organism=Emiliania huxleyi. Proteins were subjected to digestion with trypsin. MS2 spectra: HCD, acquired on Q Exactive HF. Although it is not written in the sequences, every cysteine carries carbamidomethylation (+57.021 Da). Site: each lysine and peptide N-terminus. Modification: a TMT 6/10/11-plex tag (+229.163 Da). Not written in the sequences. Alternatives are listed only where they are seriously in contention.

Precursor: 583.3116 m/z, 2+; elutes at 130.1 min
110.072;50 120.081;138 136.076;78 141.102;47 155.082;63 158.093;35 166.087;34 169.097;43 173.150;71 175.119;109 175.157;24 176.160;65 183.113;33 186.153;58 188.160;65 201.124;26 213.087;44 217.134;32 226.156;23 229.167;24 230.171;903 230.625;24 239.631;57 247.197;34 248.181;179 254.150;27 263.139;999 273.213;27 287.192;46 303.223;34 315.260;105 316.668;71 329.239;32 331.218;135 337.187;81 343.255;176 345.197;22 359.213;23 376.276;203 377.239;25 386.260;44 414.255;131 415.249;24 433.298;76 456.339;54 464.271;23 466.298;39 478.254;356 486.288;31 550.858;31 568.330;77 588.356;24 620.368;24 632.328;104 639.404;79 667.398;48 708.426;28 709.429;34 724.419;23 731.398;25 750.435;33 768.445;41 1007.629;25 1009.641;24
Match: TM[Oxidation]PGVTAPF (99%)
Modifications: oxidation on M2
Chemical formula: C50[13C]4H85N10[15N]O15S
Theoretical neutral mass: 1164.6052 Da
Protein match: Light harvesting protein (Lhcf37, R1BGZ8)
Residues: 26-34
Protein's organism: Emiliania huxleyi
Specificity: one end was not made by the enzyme
Assigned peaks: 166.087 (y1), 263.139 (y2), 331.218 (b1), 478.254 (b2), 632.328 (b4), 731.398 (b5), 414.255 (b2-CH4SO), 568.330 (b4-CH4SO), 667.398 (b5-CH4SO), 768.445 (b6-CH4SO), 303.223 (a1), 254.150 (int(PGV)), 120.081 (immonium F), 230.171 (cleaved tag)